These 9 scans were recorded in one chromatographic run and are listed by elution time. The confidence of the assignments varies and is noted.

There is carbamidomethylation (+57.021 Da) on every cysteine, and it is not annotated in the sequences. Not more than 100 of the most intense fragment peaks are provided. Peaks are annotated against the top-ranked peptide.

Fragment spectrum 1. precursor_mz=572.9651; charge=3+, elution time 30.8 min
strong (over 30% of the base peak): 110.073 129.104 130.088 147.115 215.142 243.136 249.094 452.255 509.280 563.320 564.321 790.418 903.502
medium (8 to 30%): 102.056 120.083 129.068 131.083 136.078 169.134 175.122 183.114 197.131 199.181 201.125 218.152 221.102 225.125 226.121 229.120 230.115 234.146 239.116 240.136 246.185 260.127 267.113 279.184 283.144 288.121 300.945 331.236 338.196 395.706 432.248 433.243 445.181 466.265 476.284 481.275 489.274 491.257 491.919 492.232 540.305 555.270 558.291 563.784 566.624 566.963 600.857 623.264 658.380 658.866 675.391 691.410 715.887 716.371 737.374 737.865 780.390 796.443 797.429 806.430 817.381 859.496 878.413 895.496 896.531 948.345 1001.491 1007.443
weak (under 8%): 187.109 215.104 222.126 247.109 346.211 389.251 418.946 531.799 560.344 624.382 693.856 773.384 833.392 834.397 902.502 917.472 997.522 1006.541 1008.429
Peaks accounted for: a2 (215.14) | y5 isotope (564.32) | H immonium (110.07) | y8-17 isotope (903.50) | y5 (563.32) | b2 (243.14) | precursor-18^3 isotope (566.96) | y1 (175.12) | y13^2 (737.37) | precursor-18^3 (566.62) | b9-18 (1007.44) | a1 (102.06) | y7 (806.43) | b2-18 (225.13) | y6 (691.41) | y4 (476.28) | y13^3 (491.92) | b9-17 (1008.43) | y6^2 (346.21) | y12^2 (693.86) | y8-17 (902.50)
Candidate: ELSHDTNLDKSTLSR as its M+1 isotope (good)
Formula: C70H118N22O28; Intensity explained: 27%

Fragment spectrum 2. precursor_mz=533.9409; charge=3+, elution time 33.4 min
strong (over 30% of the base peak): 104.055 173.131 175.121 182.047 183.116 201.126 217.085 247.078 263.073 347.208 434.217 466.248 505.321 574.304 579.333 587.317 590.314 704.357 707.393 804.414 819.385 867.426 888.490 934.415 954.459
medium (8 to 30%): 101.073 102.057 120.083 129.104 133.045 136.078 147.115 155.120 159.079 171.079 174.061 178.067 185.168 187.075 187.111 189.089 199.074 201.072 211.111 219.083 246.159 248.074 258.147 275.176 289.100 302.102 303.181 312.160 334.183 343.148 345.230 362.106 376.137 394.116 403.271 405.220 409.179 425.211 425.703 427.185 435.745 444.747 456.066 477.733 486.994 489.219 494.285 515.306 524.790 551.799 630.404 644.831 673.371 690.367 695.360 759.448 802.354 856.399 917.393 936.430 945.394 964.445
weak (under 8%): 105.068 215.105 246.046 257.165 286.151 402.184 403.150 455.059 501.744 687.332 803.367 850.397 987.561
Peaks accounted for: a2 (183.12) | y10^2 (587.32) | y7 (888.49) | y1-18 (129.10) | y9^2 (551.80) | y11^2 (644.83) | y8^2 (494.29) | y6 (759.45) | b3 (312.16) | y1 (147.12) | y3 (403.27) | b2 (211.11) | y12^2 (695.36) | y5 (630.40) | b4 (427.19) | b4-18 (409.18) | y7^2 (444.75) | Q immonium (101.07) | y7-18^2 (435.75) | y2 (275.18) | y2-17 (258.15) | E immonium (102.06) | y8 (987.56) | y2-18 (257.17)
Candidate: (pyro)-EVTDADVEENIKQK (fair)

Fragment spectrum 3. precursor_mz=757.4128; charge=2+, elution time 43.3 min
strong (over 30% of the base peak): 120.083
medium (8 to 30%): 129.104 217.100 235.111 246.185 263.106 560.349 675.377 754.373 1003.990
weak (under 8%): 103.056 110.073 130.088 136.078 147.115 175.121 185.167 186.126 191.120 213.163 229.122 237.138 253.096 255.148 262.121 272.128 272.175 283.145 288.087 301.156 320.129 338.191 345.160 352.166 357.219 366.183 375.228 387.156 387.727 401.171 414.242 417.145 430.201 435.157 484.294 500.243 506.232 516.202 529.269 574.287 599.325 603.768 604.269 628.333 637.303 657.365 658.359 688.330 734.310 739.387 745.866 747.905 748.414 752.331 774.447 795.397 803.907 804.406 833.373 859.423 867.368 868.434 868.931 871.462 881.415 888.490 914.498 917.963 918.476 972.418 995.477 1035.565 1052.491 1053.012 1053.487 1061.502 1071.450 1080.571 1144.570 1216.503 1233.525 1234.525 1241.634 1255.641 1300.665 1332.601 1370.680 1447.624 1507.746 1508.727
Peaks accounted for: b5 (599.33) | a2 (185.17) | y8 (914.50) | y2-17 (255.15) | b2 (213.16) | y2 (272.18) | y1 (175.12) | y11 (1300.67) | b11 (1241.63) | y10 (1144.57) | b4 (484.29) | y6 (688.33) | precursor-18^2 (747.91) | y5 (574.29) | y4-17 (500.24)
Candidate: VLRDDLLNGMNPR as its M+1 isotope (fair)

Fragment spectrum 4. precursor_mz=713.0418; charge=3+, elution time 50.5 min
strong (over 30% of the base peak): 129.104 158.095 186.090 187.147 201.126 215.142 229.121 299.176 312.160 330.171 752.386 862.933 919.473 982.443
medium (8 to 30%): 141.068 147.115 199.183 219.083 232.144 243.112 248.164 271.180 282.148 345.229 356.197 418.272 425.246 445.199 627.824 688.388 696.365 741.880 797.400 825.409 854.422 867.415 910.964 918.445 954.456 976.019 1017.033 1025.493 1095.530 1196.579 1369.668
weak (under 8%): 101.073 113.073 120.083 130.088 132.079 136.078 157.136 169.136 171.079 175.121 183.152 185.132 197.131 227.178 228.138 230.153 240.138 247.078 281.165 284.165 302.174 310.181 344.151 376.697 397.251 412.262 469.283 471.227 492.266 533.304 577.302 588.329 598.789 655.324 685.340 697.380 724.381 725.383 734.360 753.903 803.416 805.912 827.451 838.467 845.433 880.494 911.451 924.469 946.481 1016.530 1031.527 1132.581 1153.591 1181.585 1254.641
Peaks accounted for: y4-17^2 (201.13) | internal-LDT (330.17) | b3 (299.18) | a2 (158.10) | b2 (186.09) | internal-LD (229.12) | internal-LDT-18 (312.16) | internal-LT-28 (187.15) | y16^2 (919.47) | y15^2 (862.93) | y1-18 (129.10) | internal-LT (215.14) | y17^2 (976.02) | y4 (418.27) | y9 (1025.49) | y2 (248.16) | internal-NQ (243.11) | y1 (147.12) | internal-INQ (356.20) | a3 (271.18) | internal-LI-28 (199.18) | b3-17 (282.15) | y12 (1369.67) | y6 (696.37) | y16-17^2 (910.96) | y11^2 (627.82) | y8 (954.46) | y14-17^2 (797.40) | y15-17^2 (854.42) | y13^2 (741.88) | y7 (825.41) | y11 (1254.64) | Y immonium (136.08) | y12^2 (685.34) | y2-18 (230.15) | b3-18 (281.17) | y14^2 (805.91) | y1-17 (130.09) | internal-IN (228.14) | internal-LT-18 (197.13) | internal-LINQ (469.28) | internal-LI (227.18) | Q immonium (101.07) | b4 (412.26) | internal-NQLD (471.23) | y5 (533.30) | y10 (1153.59) | internal-AL-28 (157.14) | internal-AL (185.13) | y10^2 (577.30)
Candidate: NALINQLDTKAEEYDGLTK as its M+1 isotope (firm)
Formula: C92H150N24O34; Intensity explained: 66%

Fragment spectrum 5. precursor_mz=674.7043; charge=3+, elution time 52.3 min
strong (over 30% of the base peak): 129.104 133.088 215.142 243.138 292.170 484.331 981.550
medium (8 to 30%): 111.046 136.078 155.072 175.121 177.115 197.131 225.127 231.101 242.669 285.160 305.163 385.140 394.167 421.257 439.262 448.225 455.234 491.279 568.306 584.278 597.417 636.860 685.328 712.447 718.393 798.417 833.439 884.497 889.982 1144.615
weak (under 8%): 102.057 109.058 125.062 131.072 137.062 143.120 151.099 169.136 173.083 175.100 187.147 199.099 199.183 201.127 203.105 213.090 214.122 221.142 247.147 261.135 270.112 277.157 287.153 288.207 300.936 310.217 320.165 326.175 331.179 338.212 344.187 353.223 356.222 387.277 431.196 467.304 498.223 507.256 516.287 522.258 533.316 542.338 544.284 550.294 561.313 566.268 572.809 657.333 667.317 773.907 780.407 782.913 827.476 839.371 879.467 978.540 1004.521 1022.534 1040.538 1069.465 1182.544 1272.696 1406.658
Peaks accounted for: a2 (215.14) | y9 (981.55) | y4 (484.33) | b2 (243.14) | internal-YK (292.17) | y10 (1144.62) | y5 (597.42) | y4^2 (242.67) | internal-PV (197.13) | Y immonium (136.08) | y9^2 (491.28) | y14^2 (833.44) | y8 (884.50) | internal-TE (231.10) | b2-18 (225.13) | y6 (712.45) | internal-YKY (455.23) | b4-18 (439.26) | y1 (175.12) | y15^2 (889.98) | internal-PGDD (385.14) | y12^2 (718.39) | b5-18 (568.31) | internal-EYKY (584.28) | internal-TEY (394.17) | y11^2 (636.86) | y10^2 (572.81) | internal-DIP (326.18) | b3-18 (338.21) | b8-18 (1022.53) | internal-LTE (344.19) | b3 (356.22) | y13^2 (782.91) | a1 (102.06) | y7 (827.48) | internal-IPV (310.22) | b12-18 (1406.66) | y4-17 (467.30) | y3 (387.28) | internal-TE-18 (213.09) | y13-18^2 (773.91) | b8 (1040.54) | y2 (288.21) | internal-PGD (270.11) | internal-PV-28 (169.14) | internal-PGDDI (498.22) | internal-TE-28 (203.11)
Candidate: ELLTEYKYPGDDIPVIR as its M+1 isotope (firm)
Formula: C93H145N21O29; Intensity explained: 65%

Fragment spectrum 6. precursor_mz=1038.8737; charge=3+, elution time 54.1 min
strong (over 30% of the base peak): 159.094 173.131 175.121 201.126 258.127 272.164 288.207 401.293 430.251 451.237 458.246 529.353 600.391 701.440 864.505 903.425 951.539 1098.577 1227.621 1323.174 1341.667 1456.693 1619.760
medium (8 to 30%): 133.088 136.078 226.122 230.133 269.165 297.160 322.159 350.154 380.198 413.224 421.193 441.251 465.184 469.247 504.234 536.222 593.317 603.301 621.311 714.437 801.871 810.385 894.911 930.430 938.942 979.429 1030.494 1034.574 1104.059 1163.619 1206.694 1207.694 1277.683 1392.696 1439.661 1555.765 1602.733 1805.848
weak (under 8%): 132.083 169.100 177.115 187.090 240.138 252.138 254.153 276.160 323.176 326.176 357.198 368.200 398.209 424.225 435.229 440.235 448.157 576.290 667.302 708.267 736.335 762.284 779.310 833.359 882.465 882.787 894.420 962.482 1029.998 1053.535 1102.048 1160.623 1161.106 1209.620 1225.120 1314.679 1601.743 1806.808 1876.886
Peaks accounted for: y24^2 (1323.17) | b6-18 (451.24) | b6 (469.25) | b5-18 (380.20) | y20^2 (1104.06) | a6 (441.25) | y22^2 (1225.12) | y3-18^2 (187.09) | b5 (398.21) | y5 (667.30) | y19^2 (1053.54) | y2 (276.16) | y9-17^2 (576.29) | y24-17^2 (1314.68) | y7-18^2 (424.23)
Candidate: TAGPAAPVEITGLNNAPQAGDRFVVFEDEK as its M+1 isotope (tentative)

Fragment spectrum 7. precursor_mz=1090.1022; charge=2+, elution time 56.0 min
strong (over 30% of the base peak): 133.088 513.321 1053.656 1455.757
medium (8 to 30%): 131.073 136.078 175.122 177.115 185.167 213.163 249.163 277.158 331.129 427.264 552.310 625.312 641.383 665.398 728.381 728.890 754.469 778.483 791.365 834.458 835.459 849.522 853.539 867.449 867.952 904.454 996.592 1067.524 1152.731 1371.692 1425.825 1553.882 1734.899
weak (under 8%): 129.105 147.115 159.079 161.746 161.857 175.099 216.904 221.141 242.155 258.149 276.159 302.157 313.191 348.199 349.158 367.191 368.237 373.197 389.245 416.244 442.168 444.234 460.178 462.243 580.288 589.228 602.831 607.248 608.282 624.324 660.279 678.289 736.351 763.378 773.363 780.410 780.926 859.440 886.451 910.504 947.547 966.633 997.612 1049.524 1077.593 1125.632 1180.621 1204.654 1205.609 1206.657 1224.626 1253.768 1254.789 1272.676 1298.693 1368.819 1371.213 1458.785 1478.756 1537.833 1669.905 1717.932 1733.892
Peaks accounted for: y4 (513.32) | y9 (1053.66) | y6 (754.47) | y5 (641.38) | y13 (1425.83) | y7 (853.54) | b5 (625.31) | b2 (277.16) | a2 (249.16) | Y immonium (136.08) | y1 (175.12) | y14 (1553.88) | y10 (1152.73) | y11 (1253.77) | y8 (966.63) | b4 (462.24) | b4-18 (444.23) | internal-ANY (349.16) | b5-17 (608.28) | b3 (348.20)
Candidate: YLANYQGDTVSLVLQPQIR as its M+1 isotope (firm)
Formula: C98H156N26O30; Intensity explained: 26%

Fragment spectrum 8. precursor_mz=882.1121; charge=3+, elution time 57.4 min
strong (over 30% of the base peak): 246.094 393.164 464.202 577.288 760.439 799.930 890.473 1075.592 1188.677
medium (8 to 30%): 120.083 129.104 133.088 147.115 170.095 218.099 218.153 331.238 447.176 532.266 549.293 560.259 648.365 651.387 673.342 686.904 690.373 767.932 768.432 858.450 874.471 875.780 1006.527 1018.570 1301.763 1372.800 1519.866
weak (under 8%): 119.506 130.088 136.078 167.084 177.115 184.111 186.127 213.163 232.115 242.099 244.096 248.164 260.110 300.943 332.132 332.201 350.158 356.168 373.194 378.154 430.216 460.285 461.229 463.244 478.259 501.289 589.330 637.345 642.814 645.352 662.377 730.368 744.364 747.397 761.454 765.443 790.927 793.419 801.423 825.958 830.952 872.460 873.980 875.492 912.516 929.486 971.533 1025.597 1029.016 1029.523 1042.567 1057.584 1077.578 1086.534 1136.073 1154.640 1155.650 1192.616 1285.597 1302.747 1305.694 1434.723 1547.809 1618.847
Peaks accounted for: y1 (147.12) | y1-18 (129.10) | F immonium (120.08) | y6 (648.37) | precursor-18^3 (875.78) | y9 (1006.53) | Y immonium (136.08) | y7 (761.45) | y1-17 (130.09) | y4 (478.26) | b2 (260.11) | y2 (248.16) | b3 (373.19) | y10 (1077.58) | y21^2 (1192.62) | a2 (232.12) | y18^2 isotope (1029.52) | b3-17 (356.17) | y20^2 (1136.07) | b11-17 (1285.60) | b11-18^2 (642.81) | y4-17 (461.23) | y19^2 (1086.53) | b2-18 (242.10) | y18^2 (1029.02)
Candidate: QMLVDERFPADYTANMLGITETK as its M+1 isotope (good)
Formula: C115H183N29O38S2; Intensity explained: 14%

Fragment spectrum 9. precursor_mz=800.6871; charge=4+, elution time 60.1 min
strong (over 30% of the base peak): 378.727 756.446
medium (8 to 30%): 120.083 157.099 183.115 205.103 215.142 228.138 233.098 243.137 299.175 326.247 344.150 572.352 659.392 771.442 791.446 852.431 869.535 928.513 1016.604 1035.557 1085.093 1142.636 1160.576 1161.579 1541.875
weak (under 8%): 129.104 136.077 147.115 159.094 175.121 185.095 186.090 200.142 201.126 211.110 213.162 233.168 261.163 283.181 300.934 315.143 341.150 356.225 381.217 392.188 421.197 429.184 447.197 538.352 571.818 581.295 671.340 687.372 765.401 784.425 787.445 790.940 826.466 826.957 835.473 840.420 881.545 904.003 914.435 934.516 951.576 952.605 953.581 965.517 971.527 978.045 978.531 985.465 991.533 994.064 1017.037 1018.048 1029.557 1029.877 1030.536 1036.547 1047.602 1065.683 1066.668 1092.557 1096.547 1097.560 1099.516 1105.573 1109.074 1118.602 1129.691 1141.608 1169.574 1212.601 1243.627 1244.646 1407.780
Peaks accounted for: y8 (756.45) | y8^2 (378.73) | b2 (228.14) | F immonium (120.08) | y10 (1016.60) | y9 (869.54) | y7 (659.39) | y6 (572.35) | b3 (299.18) | y19^2 (994.06) | b2-17 (211.11) | y1 (175.12) | b11 (1212.60) | a2 (200.14) | y13 (1407.78) | y11 (1129.69) | internal-IDY (392.19) | internal-ENP (341.15) | internal-PGK (283.18) | Y immonium (136.08) | internal-PAFHFA (671.34)
Candidate: INAENPAFHFAPSPGKIDYLFLPSGGLGLR as its M+1 isotope (good)
Formula: C150H224N38O40; Intensity explained: 36%

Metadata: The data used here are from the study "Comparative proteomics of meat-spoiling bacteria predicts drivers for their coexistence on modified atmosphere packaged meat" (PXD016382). Sample details: material: bacterial cells; medium: meat simulation medium; time: exponential growth phase. Proteins were proteolysed with trypsin. Fragmentation by HCD; spectra measured on Q Exactive HF-X.